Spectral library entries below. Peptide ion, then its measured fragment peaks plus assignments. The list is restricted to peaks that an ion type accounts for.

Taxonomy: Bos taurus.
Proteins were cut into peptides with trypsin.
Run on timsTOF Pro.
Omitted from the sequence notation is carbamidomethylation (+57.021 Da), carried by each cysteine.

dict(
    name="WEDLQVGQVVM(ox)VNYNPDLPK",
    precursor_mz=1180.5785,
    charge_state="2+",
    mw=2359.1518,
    peaks=[(244.165, 13, "y2"), (316.131, 30, "b2"), (357.244, 14, "y3"), (431.150, 12, "b3"), (569.325, 79, "y5"), (655.268, 31, "b5-NH3"), (672.301, 45, "b5"), (743.365, 13, "a6"), (754.328, 11, "b6-NH3"), (771.364, 75, "b6"), (846.424, 14, "y7"), (938.433, 10, "b8-H2O"), (960.463, 35, "y8"), (1055.506, 29, "b9"), (1059.544, 14, "y9"), (1154.585, 38, "b10"), (1206.584, 18, "y10"), (1305.649, 16, "y11"), (2360.150, 999, "precursor")]
)
Confidence in the match: secure, 99%

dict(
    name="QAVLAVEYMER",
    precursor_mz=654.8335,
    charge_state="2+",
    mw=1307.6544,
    peaks=[(284.196, 60, "int(AVL)"), (299.169, 134, "b3"), (412.250, 47, "b4"), (466.258, 41, "b5-NH3"), (483.287, 43, "b5"), (564.347, 54, "b6-H2O"), (598.258, 273, "y4"), (711.399, 63, "b7"), (727.300, 292, "y5"), (808.356, 47, "y6-H2O"), (826.370, 538, "y6"), (897.405, 999, "y7"), (1010.490, 587, "y8"), (1109.556, 327, "y9"), (1180.603, 85, "y10")]
)
Confidence in the match: secure, 99%